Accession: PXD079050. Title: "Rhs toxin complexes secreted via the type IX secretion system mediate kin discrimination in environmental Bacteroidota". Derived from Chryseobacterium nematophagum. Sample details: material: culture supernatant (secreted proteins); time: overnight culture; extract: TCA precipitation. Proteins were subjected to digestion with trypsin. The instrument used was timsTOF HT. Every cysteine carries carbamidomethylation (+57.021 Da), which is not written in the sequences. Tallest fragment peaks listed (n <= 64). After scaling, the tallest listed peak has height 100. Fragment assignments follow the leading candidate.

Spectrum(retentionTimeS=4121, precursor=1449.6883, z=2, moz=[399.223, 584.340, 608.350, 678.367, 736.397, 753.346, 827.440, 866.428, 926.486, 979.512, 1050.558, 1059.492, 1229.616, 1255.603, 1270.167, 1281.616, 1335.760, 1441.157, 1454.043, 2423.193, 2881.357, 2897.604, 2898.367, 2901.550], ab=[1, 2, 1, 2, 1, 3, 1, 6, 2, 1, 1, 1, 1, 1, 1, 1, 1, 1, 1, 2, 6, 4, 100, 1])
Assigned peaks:
m/z 2898.367: precursor
m/z 866.428: b7
m/z 753.346: b6
m/z 1441.157: precursor-NH3++
m/z 979.512: b8
m/z 1050.558: b9
m/z 736.397: y7
Hits:
1. LSEM(ox)YLILAECEAFGGNFTGAANYIK (weak)